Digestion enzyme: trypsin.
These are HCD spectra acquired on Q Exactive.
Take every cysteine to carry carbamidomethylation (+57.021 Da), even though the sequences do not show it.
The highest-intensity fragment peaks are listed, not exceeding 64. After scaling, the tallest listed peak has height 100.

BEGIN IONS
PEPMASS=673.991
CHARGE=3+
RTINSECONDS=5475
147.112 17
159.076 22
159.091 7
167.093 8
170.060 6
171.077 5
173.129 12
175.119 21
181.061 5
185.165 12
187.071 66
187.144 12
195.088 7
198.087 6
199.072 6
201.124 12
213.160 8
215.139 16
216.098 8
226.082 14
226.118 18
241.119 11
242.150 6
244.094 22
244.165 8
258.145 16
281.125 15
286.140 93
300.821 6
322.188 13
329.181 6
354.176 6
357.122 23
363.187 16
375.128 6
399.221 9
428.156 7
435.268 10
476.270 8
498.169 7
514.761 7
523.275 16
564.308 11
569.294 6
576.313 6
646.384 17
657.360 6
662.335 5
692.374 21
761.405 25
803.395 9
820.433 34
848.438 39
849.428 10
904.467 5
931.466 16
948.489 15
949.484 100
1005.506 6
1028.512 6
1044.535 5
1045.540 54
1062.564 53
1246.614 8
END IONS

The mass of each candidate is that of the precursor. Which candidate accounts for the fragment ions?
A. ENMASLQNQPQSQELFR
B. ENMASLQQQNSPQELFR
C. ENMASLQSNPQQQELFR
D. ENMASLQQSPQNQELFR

ENMASLQSNPQQQELFR, listed as C. The matched b and y ions number 8 for A, 8 for B, 12 for C and 8 for D.

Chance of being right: 0.99
Ions assigned: 175.119 -> y1, 322.188 -> y2, 435.268 -> y3, 564.308 -> y4, 692.374 -> y5, 820.433 -> y6, 948.489 -> y7, 1045.540 -> y8, 523.275 -> y8++, 1246.614 -> y10, 244.094 -> b2, 375.128 -> b3, 803.395 -> y6-NH3, 931.466 -> y7-NH3, 1028.512 -> y8-NH3, 514.761 -> y8-NH3++, 226.082 -> b2-H2O, 357.122 -> b3-H2O, 428.156 -> b4-H2O, 216.098 -> a2, 329.181 -> int SLQ, 354.176 -> int PQQ